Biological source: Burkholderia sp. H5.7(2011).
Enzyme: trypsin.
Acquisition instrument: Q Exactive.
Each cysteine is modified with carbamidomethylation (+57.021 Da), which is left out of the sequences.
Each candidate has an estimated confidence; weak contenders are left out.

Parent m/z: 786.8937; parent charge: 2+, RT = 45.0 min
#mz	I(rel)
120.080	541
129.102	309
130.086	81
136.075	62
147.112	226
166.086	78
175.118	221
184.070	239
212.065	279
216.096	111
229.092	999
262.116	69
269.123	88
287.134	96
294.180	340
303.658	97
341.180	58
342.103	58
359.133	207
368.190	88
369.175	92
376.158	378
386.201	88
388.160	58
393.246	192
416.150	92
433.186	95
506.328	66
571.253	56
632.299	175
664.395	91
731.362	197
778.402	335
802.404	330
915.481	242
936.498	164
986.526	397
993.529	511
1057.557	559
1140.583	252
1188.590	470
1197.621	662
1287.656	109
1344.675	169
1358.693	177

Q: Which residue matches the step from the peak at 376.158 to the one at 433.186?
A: The observed gap, 57.028, agrees with the residue mass of glycine (G), 57.021.

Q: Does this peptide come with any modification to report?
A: No modification to report.

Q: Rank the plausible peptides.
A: NNFGFGGTNGTLVFK - very strong

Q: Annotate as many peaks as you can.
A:
120.080 → F immonium
129.102 → y1-18
130.086 → y1-17
147.112 → y1
212.065 → b2-17
216.096 → TN internal
229.092 → b2
262.116 → NF internal
294.180 → y2
359.133 → b3-17
376.158 → b3
386.201 → NGTL internal
393.246 → y3
416.150 → b4-17
433.186 → b4
506.328 → y4
664.395 → y6
936.498 → y9
993.529 → y10
1140.583 → y11
1197.621 → y12
1344.675 → y13